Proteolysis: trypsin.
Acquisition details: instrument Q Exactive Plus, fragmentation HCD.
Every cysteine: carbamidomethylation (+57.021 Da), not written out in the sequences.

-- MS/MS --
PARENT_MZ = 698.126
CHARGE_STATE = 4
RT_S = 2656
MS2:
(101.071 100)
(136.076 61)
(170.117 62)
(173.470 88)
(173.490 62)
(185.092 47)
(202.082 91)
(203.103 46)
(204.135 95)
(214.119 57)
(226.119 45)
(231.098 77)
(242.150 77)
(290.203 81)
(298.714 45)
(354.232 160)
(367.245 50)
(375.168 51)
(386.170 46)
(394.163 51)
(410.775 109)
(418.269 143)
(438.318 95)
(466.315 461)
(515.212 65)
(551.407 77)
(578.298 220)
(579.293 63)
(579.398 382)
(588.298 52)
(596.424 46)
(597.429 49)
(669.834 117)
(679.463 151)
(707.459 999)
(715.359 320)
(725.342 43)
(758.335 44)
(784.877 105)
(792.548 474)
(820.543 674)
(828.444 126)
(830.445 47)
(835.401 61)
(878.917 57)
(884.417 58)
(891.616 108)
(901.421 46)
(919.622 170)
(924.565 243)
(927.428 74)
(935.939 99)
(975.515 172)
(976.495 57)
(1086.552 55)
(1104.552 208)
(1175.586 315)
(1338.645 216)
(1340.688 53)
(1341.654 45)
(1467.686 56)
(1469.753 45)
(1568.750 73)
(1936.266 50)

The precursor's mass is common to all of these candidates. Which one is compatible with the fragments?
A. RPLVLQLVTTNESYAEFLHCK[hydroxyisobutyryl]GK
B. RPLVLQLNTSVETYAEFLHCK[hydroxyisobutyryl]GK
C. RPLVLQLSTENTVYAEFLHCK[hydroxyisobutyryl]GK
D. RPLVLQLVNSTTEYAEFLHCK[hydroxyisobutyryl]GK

Answer: D

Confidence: 0.90
Fragment ions: b6 (707.459), b7 (820.543), a7 (792.548), b4 (466.315), b5 (579.398), y5 (715.359), y9 (1175.586), y4 (578.298), y10 (1338.645), y8 (1104.552), y7 (975.515), b8 (919.622), b6++ (354.232), a6 (679.463), y3 (418.269), y6 (828.444), y10++ (669.834), b7++ (410.775), a8 (891.616), y12++ (784.877), immonium Q (101.071), y15++ (935.939), y2 (204.135), a4 (438.318), NS internal (202.082), b5++ (290.203), TE internal (231.098), LQ internal (242.150), a5 (551.407), y15-NH3++ (927.428), y12 (1568.750), y9-H2O++ (579.293), immonium Y (136.076), y13++ (835.401), y14++ (878.917), VN internal (214.119), y11 (1467.686), y8-H2O (1086.552), y9++ (588.298), TEY internal (394.163), CK[hydroxyisobutyryl] internal (375.168), b3 (367.245), TT-H2O internal (185.092), TT internal (203.103), y11-H2O++ (725.342)